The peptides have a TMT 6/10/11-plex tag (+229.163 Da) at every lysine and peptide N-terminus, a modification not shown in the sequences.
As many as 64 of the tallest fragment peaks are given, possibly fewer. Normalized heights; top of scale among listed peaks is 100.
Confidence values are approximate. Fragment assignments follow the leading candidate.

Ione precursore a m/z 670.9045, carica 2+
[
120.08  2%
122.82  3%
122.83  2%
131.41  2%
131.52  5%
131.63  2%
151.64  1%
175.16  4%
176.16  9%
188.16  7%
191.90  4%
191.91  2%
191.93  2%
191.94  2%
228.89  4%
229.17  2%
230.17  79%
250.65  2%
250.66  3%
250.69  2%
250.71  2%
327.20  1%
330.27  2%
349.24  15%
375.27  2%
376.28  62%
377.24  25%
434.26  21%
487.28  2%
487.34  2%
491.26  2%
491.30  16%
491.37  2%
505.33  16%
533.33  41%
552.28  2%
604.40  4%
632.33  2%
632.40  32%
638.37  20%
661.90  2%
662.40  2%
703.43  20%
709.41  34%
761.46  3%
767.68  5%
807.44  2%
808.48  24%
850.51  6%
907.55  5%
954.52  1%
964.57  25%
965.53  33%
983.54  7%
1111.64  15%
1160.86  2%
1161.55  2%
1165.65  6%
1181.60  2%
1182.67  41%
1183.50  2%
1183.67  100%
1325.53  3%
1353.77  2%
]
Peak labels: 376.28 y1; 491.30 y2; 638.37 y3; 709.41 y4; 808.48 y5; 907.55 y6; 964.57 y7; 377.24 b1; 434.26 b2; 533.33 b3; 632.40 b4; 703.43 b5; 850.51 b6; 965.53 b7; 349.24 a1; 505.33 a3; 604.40 a4; 661.90 precursor-H2O 2+; 327.20 internal GVVA; 120.08 imm(F); 230.17 cleaved tag; 662.40 precursor-H2O 2+ isotope
Hits:
1. FGVVAFDK | near certain, 99%
Mods: only the fixed ones
Elemental formula: C59[13C]8H103N11[15N]2O15
Mass error: +2.9 ppm
Share of listed intensity explained: 65%
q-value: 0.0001
Measured neutral mass: 1339.794 Da
Stretches of unproven order: none

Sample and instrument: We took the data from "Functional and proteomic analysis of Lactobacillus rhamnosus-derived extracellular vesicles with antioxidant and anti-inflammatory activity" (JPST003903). Taxonomy: Lacticaseibacillus rhamnosus. Vesicles lysed in 8 M urea, reduced with DTT, alkylated with iodoacetamide, trypsin digested, C18 desalted, TMT 6-plex labelled and pooled; nano-LC on PepMap C18 50 cm, 180 min gradient, Orbitrap Exploris 480. Conditions of this sample: strain: BS-Pro-8 (KCTC 15876BP); material: bacterial vesicles (extracellular vesicles and cell-derived vesicles, pooled); method: TMT 6-plex, nano-LC C18, Orbitrap Exploris 480; tmt channels: extracellular vesicles and cell-derived vesicles. Protease for the digest: trypsin. The data were collected using HCD fragmentation.